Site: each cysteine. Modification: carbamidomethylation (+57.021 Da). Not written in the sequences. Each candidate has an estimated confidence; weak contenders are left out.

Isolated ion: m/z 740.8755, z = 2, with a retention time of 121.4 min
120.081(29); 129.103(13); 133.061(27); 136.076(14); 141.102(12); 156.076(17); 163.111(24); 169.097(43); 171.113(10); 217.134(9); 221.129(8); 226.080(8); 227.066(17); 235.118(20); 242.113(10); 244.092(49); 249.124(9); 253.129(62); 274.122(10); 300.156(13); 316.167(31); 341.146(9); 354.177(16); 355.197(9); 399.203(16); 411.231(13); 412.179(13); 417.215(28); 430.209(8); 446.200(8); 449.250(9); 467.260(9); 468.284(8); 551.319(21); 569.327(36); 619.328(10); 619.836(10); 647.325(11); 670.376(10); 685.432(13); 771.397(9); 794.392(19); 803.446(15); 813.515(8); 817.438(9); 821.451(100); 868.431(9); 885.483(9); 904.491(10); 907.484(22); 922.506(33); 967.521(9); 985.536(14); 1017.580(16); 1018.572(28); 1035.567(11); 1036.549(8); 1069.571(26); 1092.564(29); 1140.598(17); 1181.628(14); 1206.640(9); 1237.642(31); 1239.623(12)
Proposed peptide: DQPAFTPSGILTPH 0.99
Mods: none
Elemental formula: C67H101N17O21
Calculated monoisotopic mass: 1479.7358 Da
Precursor error: +0.4 ppm
Neutral mass: 1479.736 Da
Specificity: one end was not made by the enzyme
Interpreted peaks: 821.451 y8+, 253.129 y2+, 244.092 b2+, 169.097 int PA, 569.327 int PSGILT, 922.506 y9+, 1237.642 y12+, 316.167 int PAF, 120.081 immonium F, 417.215 int PAFT, 1069.571 y10+, 235.118 y2-H2O+, 156.076 y1+, 227.066 b2-NH3+, 1140.598 y11+, 354.177 y3+, 803.446 y8-H2O+, 411.231 y8++, 412.179 b4+, 141.102 int PA-CO, 242.113 int PSG, 619.328 y12++, 904.491 y9-H2O+, 171.113 int GI, 449.250 y4-H2O+, 249.124 int FT, 467.260 y4+, 355.197 int PSGI, 341.146 b3+, 226.080 b2-H2O+, 468.284 int PSGIL, 221.129 int FT-CO

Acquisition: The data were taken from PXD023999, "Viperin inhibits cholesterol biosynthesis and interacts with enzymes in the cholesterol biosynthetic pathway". In terms of species, the sample is from Homo sapiens. Recorded for this sample: strain: HEK293T; material: cells; genotype: 3x-FLAG empty vector; treatment: anti-FLAG pull-down; extract: anti-FLAG immunoprecipitation. The peptides come from proteins digested with trypsin. The peptide ions were fragmented by HCD; the mass spectrometer was Orbitrap Fusion.